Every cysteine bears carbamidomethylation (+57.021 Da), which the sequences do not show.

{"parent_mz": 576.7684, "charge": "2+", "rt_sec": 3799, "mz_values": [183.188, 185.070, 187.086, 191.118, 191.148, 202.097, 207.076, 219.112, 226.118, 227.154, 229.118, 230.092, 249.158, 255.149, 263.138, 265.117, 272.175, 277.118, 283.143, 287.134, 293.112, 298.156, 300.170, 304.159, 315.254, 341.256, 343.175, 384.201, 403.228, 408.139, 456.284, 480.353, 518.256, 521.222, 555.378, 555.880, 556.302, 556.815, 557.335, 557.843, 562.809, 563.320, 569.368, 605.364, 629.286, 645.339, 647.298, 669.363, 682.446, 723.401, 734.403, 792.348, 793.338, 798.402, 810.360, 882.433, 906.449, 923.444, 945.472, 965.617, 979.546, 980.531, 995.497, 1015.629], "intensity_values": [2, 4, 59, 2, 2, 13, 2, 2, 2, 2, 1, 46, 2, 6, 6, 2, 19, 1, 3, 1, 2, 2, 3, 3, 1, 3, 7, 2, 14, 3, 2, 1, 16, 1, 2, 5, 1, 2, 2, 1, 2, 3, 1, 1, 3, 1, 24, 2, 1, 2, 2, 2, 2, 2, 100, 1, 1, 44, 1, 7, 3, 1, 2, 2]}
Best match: [Carbamyl]-WIYEDVER
ID confidence: 0.99
Mods: carbamylation on the N-terminus
Share of listed intensity explained: 61%
Organism: Homo sapiens
Precursor neutral mass: 1151.522 Da
Residues the ladder does not order: E7-R8
Peak labels: a1 at 202.097, VE internal at 229.118, b1 at 230.092, YE-28 internal at 265.117, y2-17 at 287.134, YE internal at 293.112, y2 at 304.159, b2 at 343.175, y3 at 403.228, YED internal at 408.139, y4 at 518.256, IYED internal at 521.222, y5-18 at 629.286, y5 at 647.298, y6-18 at 792.348, y6-17 at 793.338, y6 at 810.360, y7 at 923.444

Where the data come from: Species sampled: Homo sapiens. Sample details: strain: BT-474; material: cultured breast cancer cells; extract: full proteome, hydrophilic strong anion exchange fractionation; fraction: 24. Protease for the digest: trypsin. MS/MS fragmentation: HCD.